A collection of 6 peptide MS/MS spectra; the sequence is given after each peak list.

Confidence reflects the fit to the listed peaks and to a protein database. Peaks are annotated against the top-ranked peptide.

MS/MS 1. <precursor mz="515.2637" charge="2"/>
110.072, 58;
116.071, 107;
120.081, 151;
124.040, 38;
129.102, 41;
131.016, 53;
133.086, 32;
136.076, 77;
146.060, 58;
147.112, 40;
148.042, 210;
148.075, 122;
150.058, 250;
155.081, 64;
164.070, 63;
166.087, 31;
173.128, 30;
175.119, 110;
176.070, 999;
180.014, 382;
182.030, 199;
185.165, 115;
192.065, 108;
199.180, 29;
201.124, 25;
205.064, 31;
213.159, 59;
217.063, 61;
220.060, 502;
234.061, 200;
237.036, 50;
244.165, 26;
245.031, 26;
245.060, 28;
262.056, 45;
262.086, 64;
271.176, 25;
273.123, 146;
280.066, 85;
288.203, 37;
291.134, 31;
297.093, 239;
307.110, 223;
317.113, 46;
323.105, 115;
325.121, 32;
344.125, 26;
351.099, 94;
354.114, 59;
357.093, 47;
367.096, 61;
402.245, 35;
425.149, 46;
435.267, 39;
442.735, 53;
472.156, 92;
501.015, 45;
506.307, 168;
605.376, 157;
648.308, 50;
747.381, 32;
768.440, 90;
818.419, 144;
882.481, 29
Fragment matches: 175.119 -> y1 +R; 288.203 -> y2 +I; 435.267 -> y3 +F; 506.307 -> y4 +A; 605.376 -> y5 +V; 768.440 -> y6 +Y; 882.481 -> y7 +N; 262.086 -> b2 +M(+15.99)N; 425.149 -> b3 +Y; 271.176 -> y2-NH3; 245.060 -> b2-NH3; 120.081 -> imm(F); 136.076 -> imm(Y)
Possible peptides: {"M(+15.99)NYVAFIR": "high, 99%"}
Mods: oxidation on M1
Monoisotopic mass: 1028.5113 Da
Mass error: +1.5 ppm
Order taken from the database: none

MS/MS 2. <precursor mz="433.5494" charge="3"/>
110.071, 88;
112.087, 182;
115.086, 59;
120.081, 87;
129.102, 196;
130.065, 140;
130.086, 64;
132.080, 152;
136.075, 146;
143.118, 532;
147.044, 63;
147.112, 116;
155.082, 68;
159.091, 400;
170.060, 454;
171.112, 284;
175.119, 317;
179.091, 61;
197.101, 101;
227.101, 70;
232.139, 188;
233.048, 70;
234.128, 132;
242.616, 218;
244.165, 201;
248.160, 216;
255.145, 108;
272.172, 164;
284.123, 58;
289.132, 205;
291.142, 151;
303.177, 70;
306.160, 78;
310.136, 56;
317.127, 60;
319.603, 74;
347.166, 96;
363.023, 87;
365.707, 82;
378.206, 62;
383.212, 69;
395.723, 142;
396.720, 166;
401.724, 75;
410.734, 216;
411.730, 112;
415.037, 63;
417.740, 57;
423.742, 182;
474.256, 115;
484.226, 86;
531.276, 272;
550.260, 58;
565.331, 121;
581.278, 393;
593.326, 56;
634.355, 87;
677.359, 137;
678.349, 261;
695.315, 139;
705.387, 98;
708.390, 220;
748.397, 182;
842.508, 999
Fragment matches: 147.112 -> y1 +K; 244.165 -> y2 +P; 678.349 -> y6; 550.260 -> b5; 129.102 -> y1-H2O; 130.086 -> y1-NH3; 197.101 -> a2; 110.071 -> imm(H); 136.075 -> imm(Y)
Possible peptides: {"HSPLDAAAYEPK": "fairly high, 90%"}
Mods: none
Monoisotopic mass: 1297.6303 Da
Mass error: -3.0 ppm
Order taken from the database: H1-D5, A7-E10

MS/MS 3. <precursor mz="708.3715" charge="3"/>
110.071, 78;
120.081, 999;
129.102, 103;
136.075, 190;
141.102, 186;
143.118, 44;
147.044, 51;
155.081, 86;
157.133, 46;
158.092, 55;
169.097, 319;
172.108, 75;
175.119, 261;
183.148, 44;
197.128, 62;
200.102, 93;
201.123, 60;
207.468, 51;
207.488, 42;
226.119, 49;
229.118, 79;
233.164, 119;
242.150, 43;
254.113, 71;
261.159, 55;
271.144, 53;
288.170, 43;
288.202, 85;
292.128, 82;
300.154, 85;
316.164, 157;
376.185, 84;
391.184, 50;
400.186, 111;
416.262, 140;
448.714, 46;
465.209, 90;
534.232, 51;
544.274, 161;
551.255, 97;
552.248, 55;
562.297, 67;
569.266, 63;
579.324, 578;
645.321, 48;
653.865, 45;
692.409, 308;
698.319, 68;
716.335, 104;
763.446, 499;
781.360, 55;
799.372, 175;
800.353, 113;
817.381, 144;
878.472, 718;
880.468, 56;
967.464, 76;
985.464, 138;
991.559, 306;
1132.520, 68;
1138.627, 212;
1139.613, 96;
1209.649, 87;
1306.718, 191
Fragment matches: 175.119 -> y1 +R; 288.202 -> y2 +L; 416.262 -> y3 +Q; 579.324 -> y4 +Y; 692.409 -> y5 +L; 763.446 -> y6 +A; 878.472 -> y7 +D; 991.559 -> y8 +L; 1138.627 -> y9 +F; 1209.649 -> y10 +A; 1306.718 -> y11 +P; 653.865 -> y11^2; 200.102 -> b2 +QA; 271.144 -> b3 +A; 569.266 -> b7; 716.335 -> b8 +F; 817.381 -> b9 +T; 985.464 -> b11 +PA; 158.092 -> y1-NH3; 562.297 -> y4-NH3; 254.113 -> b3-NH3; 465.209 -> b6-NH3; 551.255 -> b7-H2O; 552.248 -> b7-NH3; 698.319 -> b8-H2O; 799.372 -> b9-H2O; 800.353 -> b9-NH3; 967.464 -> b11-H2O; 172.108 -> a2; 141.102 -> internal PA-CO; 155.081 -> internal GP; 169.097 -> internal PA; 201.123 -> internal LD-CO; 226.119 -> internal AGP; 229.118 -> internal LD; 233.164 -> internal FL-CO; 242.150 -> internal QL; 261.159 -> internal FL; 292.128 -> internal YQ; 300.154 -> internal LDA; 316.164 -> internal PAF; 376.185 -> internal FLD; 544.274 -> internal PAFLD; 120.081 -> imm(F); 136.075 -> imm(Y)
Possible peptides: {"QAAGPGSFTPAFLDALYQLR": "high, 99%"}
Mods: none
Monoisotopic mass: 2122.0847 Da
Mass error: +3.7 ppm
Order taken from the database: Q1-A2, G4-S7

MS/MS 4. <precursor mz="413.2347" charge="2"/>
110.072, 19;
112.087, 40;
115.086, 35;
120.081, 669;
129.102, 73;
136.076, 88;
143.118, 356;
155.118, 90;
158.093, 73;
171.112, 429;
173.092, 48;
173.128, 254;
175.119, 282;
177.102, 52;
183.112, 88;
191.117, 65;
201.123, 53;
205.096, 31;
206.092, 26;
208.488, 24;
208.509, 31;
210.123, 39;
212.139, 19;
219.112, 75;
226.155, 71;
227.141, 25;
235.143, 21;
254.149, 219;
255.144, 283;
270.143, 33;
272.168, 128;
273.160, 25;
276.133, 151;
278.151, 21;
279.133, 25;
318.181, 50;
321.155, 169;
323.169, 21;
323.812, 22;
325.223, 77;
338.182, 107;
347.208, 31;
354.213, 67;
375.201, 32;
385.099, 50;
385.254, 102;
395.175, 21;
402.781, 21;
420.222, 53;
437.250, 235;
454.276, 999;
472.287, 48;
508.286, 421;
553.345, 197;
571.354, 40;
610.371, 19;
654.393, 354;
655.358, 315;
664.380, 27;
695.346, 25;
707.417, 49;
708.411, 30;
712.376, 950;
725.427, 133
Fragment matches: 175.119 -> y1 +R; 338.182 -> y2 +Y; 437.250 -> y3 +V; 508.286 -> y4 +A; 655.358 -> y5 +F; 712.376 -> y6 +G; 171.112 -> b2 +IG; 318.181 -> b3 +F; 158.093 -> y1-NH3; 321.155 -> y2-NH3; 420.222 -> y3-NH3; 695.346 -> y6-NH3; 143.118 -> a2; 177.102 -> internal GF-CO; 191.117 -> internal FA-CO; 205.096 -> internal GF; 219.112 -> internal FA; 276.133 -> internal GFA; 375.201 -> internal GFAV; 112.087 -> imm(R-NH3); 120.081 -> imm(F); 136.076 -> imm(Y)
Possible peptides: {"IGFAVYR": "high, 99%"}
Mods: none
Monoisotopic mass: 824.4545 Da
Mass error: +0.5 ppm
Order taken from the database: none

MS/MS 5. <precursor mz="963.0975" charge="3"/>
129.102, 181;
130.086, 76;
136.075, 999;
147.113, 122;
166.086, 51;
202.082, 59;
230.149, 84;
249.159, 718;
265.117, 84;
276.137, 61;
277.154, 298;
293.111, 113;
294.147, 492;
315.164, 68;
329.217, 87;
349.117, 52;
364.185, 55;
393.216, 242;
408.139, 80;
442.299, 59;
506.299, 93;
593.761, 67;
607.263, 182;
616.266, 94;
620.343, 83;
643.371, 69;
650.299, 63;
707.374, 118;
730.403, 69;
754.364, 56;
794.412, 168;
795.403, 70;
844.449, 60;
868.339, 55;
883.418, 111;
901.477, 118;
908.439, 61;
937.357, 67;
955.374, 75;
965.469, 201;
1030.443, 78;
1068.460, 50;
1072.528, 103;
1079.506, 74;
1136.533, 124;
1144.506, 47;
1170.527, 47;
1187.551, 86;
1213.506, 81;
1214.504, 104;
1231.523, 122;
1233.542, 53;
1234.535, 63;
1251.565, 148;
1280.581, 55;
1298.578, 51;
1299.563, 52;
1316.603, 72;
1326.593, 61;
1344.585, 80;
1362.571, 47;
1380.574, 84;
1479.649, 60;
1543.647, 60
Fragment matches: 147.113 -> y1 +K; 294.147 -> y2 +M(+15.99); 393.216 -> y3 +V; 506.299 -> y4 +L; 620.343 -> y5 +N; 707.374 -> y6 +S; 794.412 -> y7 +S; 908.439 -> y8 +N; 965.469 -> y9 +G; 1079.506 -> y10 +N; 1136.533 -> y11 +G; 1251.565 -> y12 +D; 1543.647 -> y14 +YE; 277.154 -> b2 +LY; 364.185 -> b3 +S; 883.418 -> b7; 1030.443 -> b8 +M(+15.99); 1144.506 -> b9 +N; 1231.523 -> b10 +S; 616.266 -> b10^2; 129.102 -> y1-H2O; 130.086 -> y1-NH3; 230.149 -> y2-CH4SO; 276.137 -> y2-H2O; 329.217 -> y3-CH4SO; 442.299 -> y4-CH4SO; 643.371 -> y6-CH4SO; 730.403 -> y7-CH4SO; 844.449 -> y8-CH4SO; 901.477 -> y9-CH4SO; 1072.528 -> y11-CH4SO; 1233.542 -> y12-H2O; 1234.535 -> y12-NH3; 1316.603 -> y13-CH4SO; 1213.506 -> b10-H2O; 1214.504 -> b10-NH3; 607.263 -> b10-H2O^2; 1326.593 -> b11-H2O; 249.159 -> a2; 202.082 -> internal NS; 265.117 -> internal YE-CO; 293.111 -> internal YE; 315.164 -> internal NSL; 349.117 -> internal M(+15.99)NS; 408.139 -> internal YED; 136.075 -> imm(Y)
Possible peptides: {"LYSDKFEM(+15.99)NSLYEDGNGNSSNLVM(+15.99)K": "high, 99%"}
Mods: oxidation on M8 and oxidation on M24
Monoisotopic mass: 2886.2688 Da
Mass error: +0.7 ppm
Order taken from the database: L1-Y2, D4-E7, Y12-E13

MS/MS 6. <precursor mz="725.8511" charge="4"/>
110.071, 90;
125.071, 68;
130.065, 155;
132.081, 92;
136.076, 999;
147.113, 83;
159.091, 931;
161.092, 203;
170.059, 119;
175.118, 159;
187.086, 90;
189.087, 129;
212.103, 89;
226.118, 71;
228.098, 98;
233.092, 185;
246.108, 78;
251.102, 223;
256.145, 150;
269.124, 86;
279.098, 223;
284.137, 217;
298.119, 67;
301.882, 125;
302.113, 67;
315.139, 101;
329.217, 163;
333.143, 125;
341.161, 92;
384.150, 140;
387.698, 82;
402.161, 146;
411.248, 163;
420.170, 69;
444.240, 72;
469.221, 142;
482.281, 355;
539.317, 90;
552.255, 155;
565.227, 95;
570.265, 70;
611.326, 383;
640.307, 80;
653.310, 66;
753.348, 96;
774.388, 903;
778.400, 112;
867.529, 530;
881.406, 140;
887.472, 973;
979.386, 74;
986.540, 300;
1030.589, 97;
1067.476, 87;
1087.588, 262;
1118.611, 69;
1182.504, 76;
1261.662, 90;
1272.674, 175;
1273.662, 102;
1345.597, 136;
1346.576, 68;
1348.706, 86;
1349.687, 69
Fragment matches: 175.118 -> y1 +R; 411.248 -> y3 +HV; 482.281 -> y4 +A; 611.326 -> y5 +E; 774.388 -> y6 +Y; 387.698 -> y6^2; 887.472 -> y7 +I; 444.240 -> y7^2; 986.540 -> y8 +V; 1087.588 -> y9 +T; 1272.674 -> y11 +GQ; 778.400 -> y13^2 +PW; 279.098 -> b2 +YD; 979.386 -> b7; 251.102 -> a2; 256.145 -> internal PW-CO; 284.137 -> internal PW; 302.113 -> internal DW; 341.161 -> internal PWG; 469.221 -> internal PWGQ; 570.265 -> internal PWGQT; 110.071 -> imm(H); 136.076 -> imm(Y); 159.091 -> imm(W)
Possible peptides: {"YDWQDDRPPATPWGQTVIYEAHVR": "high, 99%"}
Mods: none
Monoisotopic mass: 2899.3678 Da
Mass error: +2.6 ppm
Order taken from the database: Y1-D2, W3-R7, P8-T11, P12-W13, G14-Q15, H22-V23

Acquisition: The protease used was trypsin. Spectra were recorded on Q Exactive using HCD fragmentation.